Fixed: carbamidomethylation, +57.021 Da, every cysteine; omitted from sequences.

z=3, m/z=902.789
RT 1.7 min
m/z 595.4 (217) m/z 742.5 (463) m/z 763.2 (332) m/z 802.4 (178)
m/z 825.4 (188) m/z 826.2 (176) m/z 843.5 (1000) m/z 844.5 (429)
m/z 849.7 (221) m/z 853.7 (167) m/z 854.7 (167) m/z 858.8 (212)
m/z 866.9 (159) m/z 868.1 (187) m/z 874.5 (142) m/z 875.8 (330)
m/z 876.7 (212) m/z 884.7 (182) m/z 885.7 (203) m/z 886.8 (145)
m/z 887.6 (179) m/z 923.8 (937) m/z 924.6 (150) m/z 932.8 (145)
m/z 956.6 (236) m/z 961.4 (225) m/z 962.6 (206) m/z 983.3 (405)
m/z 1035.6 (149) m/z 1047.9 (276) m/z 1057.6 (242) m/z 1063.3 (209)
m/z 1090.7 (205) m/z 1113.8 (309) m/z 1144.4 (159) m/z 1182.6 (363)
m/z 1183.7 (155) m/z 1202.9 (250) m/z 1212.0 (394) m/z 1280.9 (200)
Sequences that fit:
1) AAAAPVTGPLADFPIQETITFDDFAK (confidence 0.90)
Molecular formula: C125H188N28O39 | Theoretical neutral mass: 2705.3588 Da | Bonds covered: 12 of 25 | Precursor neutral mass: 2705.345 Da | Stretches of unproven order: P5-V6, G8-L10, A11-D12, P14-E17, D22-A25
Assignments: y5 (595.4) | y6 +F (742.5) | y7 +T (843.5) | y8 +I (956.6) | y9 +T (1057.6) | y13^2 (763.2) | y19^2 (1063.3) | y20^2 +T (1113.8) | y22^2 +PV (1212.0) | b10 (849.7) | b12 +AD (1035.6) | b13 +F (1182.6) | b18^2 (875.8) | b19^2 +I (932.8) | b20^2 +T (983.3) | b25^2 (1280.9) | y22-18^2 (1202.9) | b19-18^2 (923.8) | b21-18^2 (1047.9) | y7 iso1 (844.5) | b13 iso1 (1183.7)

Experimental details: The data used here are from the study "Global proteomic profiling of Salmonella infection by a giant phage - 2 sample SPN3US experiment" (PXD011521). Proteins were cut into peptides with trypsin. Mass spectrometer: LTQ Orbitrap Velos. MS2 resolution: low (0.5 m/z tolerance).